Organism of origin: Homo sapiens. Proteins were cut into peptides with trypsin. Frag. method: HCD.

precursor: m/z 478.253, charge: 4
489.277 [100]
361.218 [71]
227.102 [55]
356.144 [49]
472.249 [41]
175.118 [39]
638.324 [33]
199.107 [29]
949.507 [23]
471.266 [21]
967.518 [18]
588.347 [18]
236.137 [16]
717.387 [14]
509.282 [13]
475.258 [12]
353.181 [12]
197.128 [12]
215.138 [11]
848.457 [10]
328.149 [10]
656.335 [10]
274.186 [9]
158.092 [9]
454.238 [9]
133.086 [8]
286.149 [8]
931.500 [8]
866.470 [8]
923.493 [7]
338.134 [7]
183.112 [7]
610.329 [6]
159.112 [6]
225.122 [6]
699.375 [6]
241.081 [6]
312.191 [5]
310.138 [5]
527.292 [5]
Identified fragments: 175.118 = y1 +R, 274.186 = y2 +V, 361.218 = y3 +S, 489.277 = y4 +Q, 588.347 = y5 +V, 717.387 = y6 +E, 472.249 = y8^2 +PE, 527.292 = b4, 656.335 = b5 +E, 866.470 = b7 +PL, 967.518 = b8 +T, 158.092 = y1-NH3, 471.266 = y4-H2O, 236.137 = y4-H2O^2, 699.375 = y6-H2O, 225.122 = b2-H2O, 353.181 = b3-H2O, 509.282 = b4-H2O, 638.324 = b5-H2O, 848.457 = b7-H2O, 949.507 = b8-H2O, 475.258 = b8-H2O^2, 215.138 = a2, 199.107 = int TP, 227.102 = int EP, 286.149 = int RE, 310.138 = int TPE-H2O, 312.191 = int PLT, 328.149 = int TPE, 338.134 = int PEE-H2O, 356.144 = int PEE
Peptide call: ELQREPLTPEEVQSVR
Est. probability: 99%
Modifications: none
Chemical formula: C81H136N24O29
Theoretical neutral mass: 1908.9905 Da
Intensity explained: 91%
Bonds covered: 10 of 15
Protein match: Anamorsin (CIAPIN1, Q6FI81)
Protein positions: 129-144
Precursor neutral mass: 1908.983 Da